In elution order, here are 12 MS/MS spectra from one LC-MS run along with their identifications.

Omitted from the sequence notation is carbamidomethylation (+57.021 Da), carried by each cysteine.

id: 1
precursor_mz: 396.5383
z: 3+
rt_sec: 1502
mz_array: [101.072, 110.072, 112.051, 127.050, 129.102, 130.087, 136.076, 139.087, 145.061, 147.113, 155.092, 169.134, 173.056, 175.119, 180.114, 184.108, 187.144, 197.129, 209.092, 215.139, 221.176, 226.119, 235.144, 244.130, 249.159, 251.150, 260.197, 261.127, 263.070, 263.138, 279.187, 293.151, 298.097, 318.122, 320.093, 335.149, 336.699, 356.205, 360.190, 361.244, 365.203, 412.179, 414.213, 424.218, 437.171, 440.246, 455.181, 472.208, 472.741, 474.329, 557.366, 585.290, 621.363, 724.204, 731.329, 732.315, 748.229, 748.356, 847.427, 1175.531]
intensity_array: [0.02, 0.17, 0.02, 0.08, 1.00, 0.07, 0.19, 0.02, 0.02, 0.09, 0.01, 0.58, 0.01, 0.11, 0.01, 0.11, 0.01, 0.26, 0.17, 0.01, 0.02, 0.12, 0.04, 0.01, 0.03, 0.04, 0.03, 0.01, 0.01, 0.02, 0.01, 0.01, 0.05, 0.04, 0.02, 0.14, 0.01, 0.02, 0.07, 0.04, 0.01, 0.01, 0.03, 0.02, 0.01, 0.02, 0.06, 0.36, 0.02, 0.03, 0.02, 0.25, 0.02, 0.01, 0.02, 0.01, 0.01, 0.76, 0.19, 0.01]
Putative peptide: DKPVYLHCR
Confidence in the match: 0.98
Elemental formula: C52H82N16O14S; Theoretical neutral mass: 1186.5917 Da; Matched intensity: 64%; Bonds covered: 7 of 8; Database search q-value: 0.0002; Source protein: Coenzyme A disulfide reductase (TPE_2679, S6A585); Observed mass: 1186.593 Da
Peak identities: 175.119 [y1] | 335.149 [y2] | 472.208 [y3] | 585.290 [y4] | 293.151 [y4^2+] | 748.356 [y5] | 847.427 [y6] | 424.218 [y6^2+] | 472.741 [y7^2+] | 244.130 [b2] | 440.246 [b4] | 318.122 [y2-NH3] | 455.181 [y3-NH3] | 731.329 [y5-NH3] | 226.119 [b2-H2O] | 169.134 [int(PV-CO)] | 197.129 [int(PV)] | 235.144 [int(VY-CO)] | 251.150 [int(LH)] | 263.138 [int(VY)] | 298.097 [int(HC)] | 360.190 [int(PVY)] | 414.213 [int(YLH)] | 110.072 [immonium H] | 136.076 [immonium Y]
Probable second peptide in the scan: GDM[Oxidation]LTIK (2+, m/z 397.21): 147.113 [y1] | 173.056 [b2] | 260.197 [y2] | 320.093 [b3] | 361.244 [y3] | 474.329 [y4] | 621.363 [y5]

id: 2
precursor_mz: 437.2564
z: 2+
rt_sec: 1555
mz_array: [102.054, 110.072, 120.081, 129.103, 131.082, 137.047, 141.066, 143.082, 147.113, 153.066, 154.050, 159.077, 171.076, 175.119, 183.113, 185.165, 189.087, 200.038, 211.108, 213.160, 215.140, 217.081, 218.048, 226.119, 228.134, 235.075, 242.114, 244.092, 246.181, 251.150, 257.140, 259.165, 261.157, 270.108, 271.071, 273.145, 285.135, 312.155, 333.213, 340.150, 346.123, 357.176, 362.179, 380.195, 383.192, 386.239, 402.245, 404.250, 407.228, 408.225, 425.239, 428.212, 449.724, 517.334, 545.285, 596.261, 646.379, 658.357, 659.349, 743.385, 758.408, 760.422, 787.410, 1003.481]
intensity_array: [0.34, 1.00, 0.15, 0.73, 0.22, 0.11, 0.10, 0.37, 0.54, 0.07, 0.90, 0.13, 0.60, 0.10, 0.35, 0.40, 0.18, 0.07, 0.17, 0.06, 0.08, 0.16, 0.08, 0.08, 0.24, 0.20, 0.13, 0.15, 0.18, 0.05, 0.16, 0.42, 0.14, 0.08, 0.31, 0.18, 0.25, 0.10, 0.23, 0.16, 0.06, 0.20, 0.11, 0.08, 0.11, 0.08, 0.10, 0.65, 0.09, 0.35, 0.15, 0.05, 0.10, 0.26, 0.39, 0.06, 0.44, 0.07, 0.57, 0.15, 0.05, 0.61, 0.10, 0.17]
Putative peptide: LNEIASVK
Confidence in the match: 0.99
Elemental formula: C38H68N10O13; Theoretical neutral mass: 872.4967 Da; Matched intensity: 34%; Bonds covered: 7 of 7; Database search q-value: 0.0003; Source protein: Phosphohexose mutase (TPE_2214, S6A1H9); Observed mass: 872.498 Da
Peak identities: 147.113 [y1] | 246.181 [y2] | 333.213 [y3] | 404.250 [y4] | 517.334 [y5] | 646.379 [y6] | 760.422 [y7] | 228.134 [b2] | 357.176 [b3] | 129.103 [y1-H2O] | 386.239 [y4-H2O] | 743.385 [y7-NH3] | 211.108 [b2-NH3] | 340.150 [b3-NH3] | 428.212 [int(NEIA)] | 102.054 [immonium E]
Probable second peptide in the scan: SM[Oxidation]ASEEIHFNK (3+, m/z 436.87): 235.075 [b2] | 261.157 [y2] | 408.225 [y3] | 545.285 [y4] | 787.410 [y6] | 1003.481 [y8]

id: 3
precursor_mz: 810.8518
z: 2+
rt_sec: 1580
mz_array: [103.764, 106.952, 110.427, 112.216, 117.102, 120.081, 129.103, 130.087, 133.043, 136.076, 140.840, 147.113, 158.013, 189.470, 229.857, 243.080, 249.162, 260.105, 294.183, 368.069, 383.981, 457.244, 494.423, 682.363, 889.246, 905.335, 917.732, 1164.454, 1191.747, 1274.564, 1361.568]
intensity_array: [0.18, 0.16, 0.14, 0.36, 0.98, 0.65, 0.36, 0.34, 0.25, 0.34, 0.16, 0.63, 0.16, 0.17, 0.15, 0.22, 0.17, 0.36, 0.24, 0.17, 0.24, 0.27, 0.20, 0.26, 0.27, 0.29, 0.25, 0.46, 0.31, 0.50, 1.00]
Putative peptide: VCSGGSSEREDYFK
Confidence in the match: 0.90
Elemental formula: C67H101N19O26S; Theoretical neutral mass: 1619.6886 Da; Matched intensity: 43%; Bonds covered: 5 of 13; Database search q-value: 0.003; Source protein: Oligopeptidase F (pepF, S5ZZB5); Observed mass: 1619.689 Da
Peak identities: 147.113 [y1] | 294.183 [y2] | 457.244 [y3] | 1274.564 [y11] | 260.105 [b2] | 1164.454 [b11] | 129.103 [y1-H2O] | 130.087 [y1-NH3] | 120.081 [immonium F] | 133.043 [immonium C(cam)] | 136.076 [immonium Y]

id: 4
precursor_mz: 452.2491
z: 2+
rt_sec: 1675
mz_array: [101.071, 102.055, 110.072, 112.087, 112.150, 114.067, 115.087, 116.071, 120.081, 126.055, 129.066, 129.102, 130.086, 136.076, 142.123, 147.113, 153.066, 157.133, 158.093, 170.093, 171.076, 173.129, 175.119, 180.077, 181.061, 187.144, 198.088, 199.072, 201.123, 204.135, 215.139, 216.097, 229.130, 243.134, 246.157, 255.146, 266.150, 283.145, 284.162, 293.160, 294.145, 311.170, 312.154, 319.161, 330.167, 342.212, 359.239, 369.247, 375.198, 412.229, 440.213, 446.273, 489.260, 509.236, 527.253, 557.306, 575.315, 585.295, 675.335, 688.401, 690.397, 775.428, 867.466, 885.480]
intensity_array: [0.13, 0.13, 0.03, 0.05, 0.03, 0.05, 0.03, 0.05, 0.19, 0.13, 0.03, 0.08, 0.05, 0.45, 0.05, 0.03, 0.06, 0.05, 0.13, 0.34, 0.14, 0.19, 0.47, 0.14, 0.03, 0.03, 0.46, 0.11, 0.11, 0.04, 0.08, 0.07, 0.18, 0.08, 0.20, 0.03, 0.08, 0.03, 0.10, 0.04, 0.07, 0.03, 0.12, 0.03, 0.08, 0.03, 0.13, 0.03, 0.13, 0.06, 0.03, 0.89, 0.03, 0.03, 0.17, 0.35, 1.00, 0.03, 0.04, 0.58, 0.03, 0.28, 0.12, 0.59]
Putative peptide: QSIESLAR
Confidence in the match: 0.99
Elemental formula: C37H66N12O14; Theoretical neutral mass: 902.4821 Da; Matched intensity: 64%; Bonds covered: 7 of 7; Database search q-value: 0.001; Source protein: Methyl-accepting chemotaxis protein (TPE_1382, S5ZMQ5); Observed mass: 902.484 Da
Peak identities: 175.119 [y1] | 246.157 [y2] | 359.239 [y3] | 446.273 [y4] | 575.315 [y5] | 688.401 [y6] | 775.428 [y7] | 216.097 [b2] | 158.093 [y1-NH3] | 229.130 [y2-NH3] | 342.212 [y3-NH3] | 557.306 [y5-H2O] | 198.088 [b2-H2O] | 199.072 [b2-NH3] | 311.170 [b3-H2O] | 312.154 [b3-NH3] | 440.213 [b4-H2O] | 527.253 [b5-H2O] | 101.071 [a1] | 173.129 [int(SI-CO)] | 201.123 [int(SI)] | 215.139 [int(IE-CO)] | 243.134 [int(IE)] | 330.167 [int(SIE)] | 102.055 [immonium E] | 112.087 [immonium R-NH3]

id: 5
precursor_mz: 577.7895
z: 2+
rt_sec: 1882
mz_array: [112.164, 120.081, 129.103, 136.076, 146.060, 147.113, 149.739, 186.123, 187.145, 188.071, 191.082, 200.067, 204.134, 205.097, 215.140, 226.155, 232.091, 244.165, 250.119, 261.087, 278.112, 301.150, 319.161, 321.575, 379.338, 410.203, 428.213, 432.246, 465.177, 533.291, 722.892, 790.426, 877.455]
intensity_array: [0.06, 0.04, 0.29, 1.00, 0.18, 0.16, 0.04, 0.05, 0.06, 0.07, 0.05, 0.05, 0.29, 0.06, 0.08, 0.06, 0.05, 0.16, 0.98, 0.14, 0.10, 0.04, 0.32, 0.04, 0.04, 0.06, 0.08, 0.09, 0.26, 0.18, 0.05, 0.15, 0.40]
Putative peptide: NYSGSITIDGK
Confidence in the match: 0.99
Elemental formula: C49H79N13O19; Theoretical neutral mass: 1153.5615 Da; Matched intensity: 77%; Bonds covered: 7 of 10; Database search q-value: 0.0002; Source protein: ABC-type multidrug/protein/lipid transportsystem, ATPase component (mdlB12, S6A8W2); Observed mass: 1153.564 Da
Peak identities: 147.113 [y1] | 204.134 [y2] | 319.161 [y3] | 432.246 [y4] | 533.291 [y5] | 790.426 [y8] | 877.455 [y9] | 278.112 [b2] | 129.103 [y1-H2O] | 186.123 [y2-H2O] | 301.150 [y3-H2O] | 261.087 [b2-NH3] | 250.119 [a2] | 187.145 [int(IT-CO)] | 215.140 [int(IT)] | 232.091 [int(SGS)] | 136.076 [immonium Y]

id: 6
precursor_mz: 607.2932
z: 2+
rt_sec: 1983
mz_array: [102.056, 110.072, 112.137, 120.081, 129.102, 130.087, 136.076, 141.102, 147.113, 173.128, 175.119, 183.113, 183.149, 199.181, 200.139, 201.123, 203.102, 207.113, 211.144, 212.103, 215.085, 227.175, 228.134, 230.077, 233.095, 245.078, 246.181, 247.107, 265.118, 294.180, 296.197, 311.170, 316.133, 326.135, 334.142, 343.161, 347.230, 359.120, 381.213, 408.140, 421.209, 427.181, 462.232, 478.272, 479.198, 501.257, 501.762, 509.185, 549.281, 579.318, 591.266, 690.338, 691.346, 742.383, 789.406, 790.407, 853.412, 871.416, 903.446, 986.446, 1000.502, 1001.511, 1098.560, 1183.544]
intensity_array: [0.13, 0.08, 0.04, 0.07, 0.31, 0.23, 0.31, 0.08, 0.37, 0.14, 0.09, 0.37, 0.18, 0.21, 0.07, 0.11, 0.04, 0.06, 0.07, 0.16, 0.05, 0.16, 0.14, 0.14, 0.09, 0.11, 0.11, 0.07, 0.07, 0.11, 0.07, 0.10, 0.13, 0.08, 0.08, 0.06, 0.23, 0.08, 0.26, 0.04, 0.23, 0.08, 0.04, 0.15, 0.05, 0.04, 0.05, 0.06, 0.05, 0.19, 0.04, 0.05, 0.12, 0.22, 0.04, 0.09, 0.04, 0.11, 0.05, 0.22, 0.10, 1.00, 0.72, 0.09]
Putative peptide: LNDEYTMTVK
Confidence in the match: 0.99
Elemental formula: C52H84N12O19S; Theoretical neutral mass: 1212.5696 Da; Matched intensity: 37%; Bonds covered: 8 of 9; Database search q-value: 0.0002; Source protein: Peptidase T (pepT, S5ZNZ6); Observed mass: 1212.572 Da
Peak identities: 147.113 [y1] | 246.181 [y2] | 347.230 [y3] | 478.272 [y4] | 579.318 [y5] | 742.383 [y6] | 871.416 [y7] | 986.446 [y8] | 228.134 [b2] | 343.161 [b3] | 129.102 [y1-H2O] | 130.087 [y1-NH3] | 853.412 [y7-H2O] | 326.135 [b3-NH3] | 200.139 [a2] | 316.133 [int(TMT-H2O)] | 334.142 [int(TMT)] | 359.120 [int(NDE)] | 408.140 [int(DEY)] | 509.185 [int(DEYT)] | 102.056 [immonium E] | 136.076 [immonium Y]
Probable second peptide in the scan: LPPNVVEESAR (2+, m/z 605.83): 175.119 [y1] | 211.144 [b2] | 462.232 [y4] | 690.338 [y6] | 789.406 [y7] | 1000.502 [y9]

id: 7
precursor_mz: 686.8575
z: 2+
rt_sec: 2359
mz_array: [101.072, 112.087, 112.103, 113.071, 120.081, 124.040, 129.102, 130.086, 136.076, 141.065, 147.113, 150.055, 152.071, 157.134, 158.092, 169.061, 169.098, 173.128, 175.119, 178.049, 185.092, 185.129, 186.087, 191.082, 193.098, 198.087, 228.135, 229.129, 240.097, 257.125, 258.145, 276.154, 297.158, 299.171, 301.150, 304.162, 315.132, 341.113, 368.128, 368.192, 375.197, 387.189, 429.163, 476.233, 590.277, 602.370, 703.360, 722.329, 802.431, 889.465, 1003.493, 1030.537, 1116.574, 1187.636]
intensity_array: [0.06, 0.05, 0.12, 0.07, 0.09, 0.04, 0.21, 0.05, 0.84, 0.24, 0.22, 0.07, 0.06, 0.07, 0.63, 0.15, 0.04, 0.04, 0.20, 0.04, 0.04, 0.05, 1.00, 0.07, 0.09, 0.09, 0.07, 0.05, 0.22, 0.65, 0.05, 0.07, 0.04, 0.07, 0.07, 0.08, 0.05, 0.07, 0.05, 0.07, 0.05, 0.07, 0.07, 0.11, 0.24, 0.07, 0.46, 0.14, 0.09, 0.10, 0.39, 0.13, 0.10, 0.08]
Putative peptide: NAALNSVLNAEEK
Confidence in the match: 0.99
Elemental formula: C57H97N17O22; Theoretical neutral mass: 1371.6994 Da; Matched intensity: 64%; Bonds covered: 10 of 12; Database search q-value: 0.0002; Source protein: Putative RNA methyltransferase (TPE_1879, S6A0T3); Observed mass: 1371.700 Da
Peak identities: 147.113 [y1] | 276.154 [y2] | 476.233 [y4] | 590.277 [y5] | 703.360 [y6] | 802.431 [y7] | 889.465 [y8] | 1003.493 [y9] | 1116.574 [y10] | 1187.636 [y11] | 186.087 [b2] | 257.125 [b3] | 129.102 [y1-H2O] | 130.086 [y1-NH3] | 258.145 [y2-H2O] | 387.189 [y3-H2O] | 169.061 [b2-NH3] | 240.097 [b3-NH3] | 158.092 [a2] | 229.129 [a3] | 157.134 [int(AL-CO)] | 185.129 [int(AL)] | 228.135 [int(LN)] | 299.171 [int(ALN)] | 301.150 [int(NSV)] | 315.132 [int(NAE)]

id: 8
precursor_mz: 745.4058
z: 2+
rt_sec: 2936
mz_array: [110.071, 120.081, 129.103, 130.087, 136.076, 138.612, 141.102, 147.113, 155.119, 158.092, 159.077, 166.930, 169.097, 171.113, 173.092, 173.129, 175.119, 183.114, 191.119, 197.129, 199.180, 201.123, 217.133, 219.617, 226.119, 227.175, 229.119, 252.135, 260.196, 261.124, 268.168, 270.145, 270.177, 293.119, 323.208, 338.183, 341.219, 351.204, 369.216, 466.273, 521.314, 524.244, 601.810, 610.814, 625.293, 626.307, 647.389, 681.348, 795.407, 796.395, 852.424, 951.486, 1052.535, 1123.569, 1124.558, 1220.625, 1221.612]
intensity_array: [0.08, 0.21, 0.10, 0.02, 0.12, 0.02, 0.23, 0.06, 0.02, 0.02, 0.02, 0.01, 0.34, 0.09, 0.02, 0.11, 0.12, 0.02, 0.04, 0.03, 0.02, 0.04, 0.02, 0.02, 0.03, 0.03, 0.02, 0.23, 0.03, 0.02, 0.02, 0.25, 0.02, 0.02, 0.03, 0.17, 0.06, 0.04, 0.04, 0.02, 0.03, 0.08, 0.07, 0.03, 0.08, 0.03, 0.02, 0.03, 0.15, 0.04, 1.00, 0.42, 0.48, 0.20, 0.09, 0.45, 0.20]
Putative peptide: LGVPATVGGLTGEYR
Confidence in the match: 0.99
Elemental formula: C66H108N18O21; Theoretical neutral mass: 1488.7936 Da; Matched intensity: 77%; Bonds covered: 11 of 14; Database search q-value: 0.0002; Source protein: Cell division protein FtsA (sA, S6A1D9); Observed mass: 1488.797 Da
Peak identities: 175.119 [y1] | 338.183 [y2] | 524.244 [y4] | 625.293 [y5] | 795.407 [y7] | 852.424 [y8] | 951.486 [y9] | 1052.535 [y10] | 1123.569 [y11] | 1220.625 [y12] | 610.814 [y12^2+] | 171.113 [b2] | 270.177 [b3] | 158.092 [y1-NH3] | 601.810 [y12-H2O^2+] | 521.314 [b6-H2O] | 141.102 [int(PA-CO)] | 159.077 [int(TG)] | 169.097 [int(PA)] | 173.092 [int(AT)] | 173.129 [int(TV-CO)] | 183.114 [int(TV-H2O)] | 197.129 [int(VP)] | 201.123 [int(TV)] | 252.135 [int(PAT-H2O)] | 270.145 [int(PAT)] | 136.076 [immonium Y]

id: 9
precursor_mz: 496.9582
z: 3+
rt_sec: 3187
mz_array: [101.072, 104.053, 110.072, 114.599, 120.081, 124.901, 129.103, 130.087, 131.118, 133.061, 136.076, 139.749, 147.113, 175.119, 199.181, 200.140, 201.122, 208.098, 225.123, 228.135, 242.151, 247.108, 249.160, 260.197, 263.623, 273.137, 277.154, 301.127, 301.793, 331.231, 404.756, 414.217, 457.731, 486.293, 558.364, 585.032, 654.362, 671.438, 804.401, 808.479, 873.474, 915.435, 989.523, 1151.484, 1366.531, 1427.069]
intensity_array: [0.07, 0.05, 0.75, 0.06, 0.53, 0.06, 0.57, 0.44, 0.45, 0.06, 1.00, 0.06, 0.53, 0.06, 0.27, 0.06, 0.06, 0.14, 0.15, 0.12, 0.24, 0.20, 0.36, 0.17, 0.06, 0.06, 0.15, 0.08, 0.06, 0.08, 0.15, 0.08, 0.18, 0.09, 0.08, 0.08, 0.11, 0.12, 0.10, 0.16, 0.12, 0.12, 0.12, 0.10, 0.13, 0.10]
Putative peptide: LQYLYHLNLALK
Confidence in the match: 0.99
Elemental formula: C72H113N17O17; Theoretical neutral mass: 1487.8500 Da; Matched intensity: 61%; Bonds covered: 8 of 11; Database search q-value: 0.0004; Source protein: Serine protease (TPE_0763, S6A859); Observed mass: 1487.853 Da
Peak identities: 147.113 [y1] | 260.197 [y2] | 331.231 [y3] | 558.364 [y5] | 671.438 [y6] | 404.756 [y7^2+] | 486.293 [y8^2+] | 242.151 [b2] | 129.103 [y1-H2O] | 130.087 [y1-NH3] | 225.123 [b2-NH3] | 200.140 [int(LN-CO)] | 228.135 [int(LN)] | 249.160 [int(YL-CO)] | 273.137 [int(YH-CO)] | 277.154 [int(YL)] | 301.127 [int(YH)] | 414.217 [int(LYH)] | 101.072 [immonium Q] | 110.072 [immonium H] | 136.076 [immonium Y]

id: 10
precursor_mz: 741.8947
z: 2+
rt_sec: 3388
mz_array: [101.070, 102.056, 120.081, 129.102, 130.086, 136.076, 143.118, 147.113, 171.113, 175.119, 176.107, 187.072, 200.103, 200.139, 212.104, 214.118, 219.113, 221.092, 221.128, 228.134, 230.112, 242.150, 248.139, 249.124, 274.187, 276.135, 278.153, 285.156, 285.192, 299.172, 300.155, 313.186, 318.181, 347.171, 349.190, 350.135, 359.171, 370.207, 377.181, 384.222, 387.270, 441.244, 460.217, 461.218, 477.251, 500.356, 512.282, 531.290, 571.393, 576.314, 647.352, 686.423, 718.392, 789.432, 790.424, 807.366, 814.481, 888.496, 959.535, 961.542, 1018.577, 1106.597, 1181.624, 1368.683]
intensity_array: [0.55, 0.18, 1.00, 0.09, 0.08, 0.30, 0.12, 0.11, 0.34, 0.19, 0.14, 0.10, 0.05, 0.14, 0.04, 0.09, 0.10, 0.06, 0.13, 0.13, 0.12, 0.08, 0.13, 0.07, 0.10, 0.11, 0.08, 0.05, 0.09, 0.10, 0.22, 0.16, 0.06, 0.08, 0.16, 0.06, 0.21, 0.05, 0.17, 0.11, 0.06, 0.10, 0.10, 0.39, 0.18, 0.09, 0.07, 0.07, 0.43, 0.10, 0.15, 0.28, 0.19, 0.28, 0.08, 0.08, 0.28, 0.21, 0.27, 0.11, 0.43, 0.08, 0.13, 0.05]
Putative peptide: FTQFAVAAAVQAMK
Confidence in the match: 0.99
Elemental formula: C68H107N17O18S; Theoretical neutral mass: 1481.7701 Da; Matched intensity: 47%; Bonds covered: 12 of 13; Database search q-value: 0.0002; Source protein: 3-oxoacyl-[acyl-carrier-protein] synthase 2 (fabF, S6A152); Observed mass: 1481.775 Da
Peak identities: 147.113 [y1] | 278.153 [y2] | 349.190 [y3] | 477.251 [y4] | 576.314 [y5] | 647.352 [y6] | 718.392 [y7] | 789.432 [y8] | 888.496 [y9] | 959.535 [y10] | 1106.597 [y11] | 249.124 [b2] | 377.181 [b3] | 129.102 [y1-H2O] | 130.086 [y1-NH3] | 460.217 [y4-NH3] | 359.171 [b3-H2O] | 221.128 [a2] | 214.118 [int(AAA)] | 242.150 [int(AVA)] | 299.172 [int(AVQ)] | 313.186 [int(AVAA)] | 318.181 [int(FAV)] | 347.171 [int(QFA)] | 370.207 [int(AAVQ)] | 101.070 [immonium Q] | 120.081 [immonium F]
Probable second peptide in the scan: LGEYGFQNALIVR (2+, m/z 740.40): 171.113 [b2] | 175.119 [y1] | 274.187 [y2] | 300.155 [b3] | 387.270 [y3] | 500.356 [y4] | 571.393 [y5]

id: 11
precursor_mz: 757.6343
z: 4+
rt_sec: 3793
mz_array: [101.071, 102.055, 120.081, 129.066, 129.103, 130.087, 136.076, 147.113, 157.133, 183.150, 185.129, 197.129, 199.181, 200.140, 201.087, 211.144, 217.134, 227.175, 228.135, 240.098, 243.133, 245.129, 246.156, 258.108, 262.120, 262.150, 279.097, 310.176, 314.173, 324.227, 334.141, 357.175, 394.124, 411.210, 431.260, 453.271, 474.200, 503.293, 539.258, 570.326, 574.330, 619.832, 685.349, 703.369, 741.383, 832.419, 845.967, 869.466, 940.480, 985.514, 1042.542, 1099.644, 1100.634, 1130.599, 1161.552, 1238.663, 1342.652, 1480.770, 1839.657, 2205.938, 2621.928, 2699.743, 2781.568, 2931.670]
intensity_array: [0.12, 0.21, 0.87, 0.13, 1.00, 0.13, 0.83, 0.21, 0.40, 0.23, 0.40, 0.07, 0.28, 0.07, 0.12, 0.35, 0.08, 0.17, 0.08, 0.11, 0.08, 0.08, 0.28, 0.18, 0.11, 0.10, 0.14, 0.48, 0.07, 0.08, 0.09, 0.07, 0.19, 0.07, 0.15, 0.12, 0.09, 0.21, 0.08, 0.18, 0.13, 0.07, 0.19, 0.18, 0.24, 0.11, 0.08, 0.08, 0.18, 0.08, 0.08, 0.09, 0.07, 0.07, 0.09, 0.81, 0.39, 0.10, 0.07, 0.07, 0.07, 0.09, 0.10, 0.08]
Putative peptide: LAEQGKNPFQLDSKEPDFNIADFIYK
Confidence in the match: 0.90
Elemental formula: C139H207N33O43; Theoretical neutral mass: 3026.5026 Da; Matched intensity: 53%; Bonds covered: 11 of 25; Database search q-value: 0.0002; Source protein: Pyruvate ferredoxin/flavodoxin oxidoreductase (TPE_0803, S6A867); Observed mass: 3026.508 Da
Peak identities: 147.113 [y1] | 310.176 [y2] | 570.326 [y4] | 685.349 [y5] | 869.466 [y7] | 1130.599 [y9] | 1342.652 [y11] | 185.129 [b2] | 314.173 [b3] | 741.383 [b7] | 985.514 [b9] | 129.103 [y1-H2O] | 130.087 [y1-NH3] | 411.210 [b8-NH3^2+] | 940.480 [b17-H2O^2+] | 157.133 [a2] | 334.141 [int(ADF)] | 357.175 [int(QLD)] | 474.200 [int(PDFN)] | 101.071 [immonium Q] | 102.055 [immonium E] | 120.081 [immonium F] | 136.076 [immonium Y]
Probable second peptide in the scan: YDDYLYFKDTLEEAGALSR (3+, m/z 757.03): 262.150 [y2] | 279.097 [b2] | 394.124 [b3] | 503.293 [y5] | 574.330 [y6] | 703.369 [y7] | 832.419 [y8]

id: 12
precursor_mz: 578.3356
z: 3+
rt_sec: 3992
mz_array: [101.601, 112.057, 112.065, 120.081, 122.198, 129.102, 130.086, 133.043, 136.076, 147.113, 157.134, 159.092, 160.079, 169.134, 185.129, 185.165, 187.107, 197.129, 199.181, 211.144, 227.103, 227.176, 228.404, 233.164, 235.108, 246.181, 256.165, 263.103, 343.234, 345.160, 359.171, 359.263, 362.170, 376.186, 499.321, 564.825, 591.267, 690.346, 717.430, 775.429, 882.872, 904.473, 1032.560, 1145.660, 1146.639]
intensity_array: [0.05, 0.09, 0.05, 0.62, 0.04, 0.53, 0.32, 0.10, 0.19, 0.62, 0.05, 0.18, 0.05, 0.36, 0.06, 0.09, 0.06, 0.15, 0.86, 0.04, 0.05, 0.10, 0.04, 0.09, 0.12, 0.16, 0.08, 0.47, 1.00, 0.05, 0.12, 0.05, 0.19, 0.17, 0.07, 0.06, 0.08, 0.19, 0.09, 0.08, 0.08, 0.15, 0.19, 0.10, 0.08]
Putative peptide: ILFDVIKEFEGVPVK
Confidence in the match: 0.99
Elemental formula: C84H133N17O22; Theoretical neutral mass: 1731.9811 Da; Matched intensity: 76%; Bonds covered: 9 of 14; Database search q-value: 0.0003; Source protein: Adenylate/guanylate cyclase catalytic (TPE_0017, S5ZR62); Observed mass: 1731.985 Da
Peak identities: 147.113 [y1] | 246.181 [y2] | 343.234 [y3] | 499.321 [y5] | 775.429 [y7] | 904.473 [y8] | 1032.560 [y9] | 1145.660 [y10] | 227.176 [b2] | 129.102 [y1-H2O] | 130.086 [y1-NH3] | 564.825 [y10-NH3^2+] | 199.181 [a2] | 169.134 [int(VP-CO)] | 197.129 [int(VP)] | 235.108 [int(FD-CO)] | 263.103 [int(FD)] | 362.170 [int(FDV)] | 376.186 [int(LFD)] | 120.081 [immonium F]

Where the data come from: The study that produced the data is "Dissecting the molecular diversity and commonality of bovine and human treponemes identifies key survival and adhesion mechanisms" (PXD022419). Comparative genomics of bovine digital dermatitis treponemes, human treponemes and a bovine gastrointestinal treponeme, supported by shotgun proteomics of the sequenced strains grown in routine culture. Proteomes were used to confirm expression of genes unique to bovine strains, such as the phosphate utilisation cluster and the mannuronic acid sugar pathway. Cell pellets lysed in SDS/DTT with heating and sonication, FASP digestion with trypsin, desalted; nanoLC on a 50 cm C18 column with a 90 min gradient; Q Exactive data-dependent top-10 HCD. Sample conditions: organism: Treponema pedis; material: cell pellet. The digesting enzyme was trypsin. MS instrument: Q Exactive.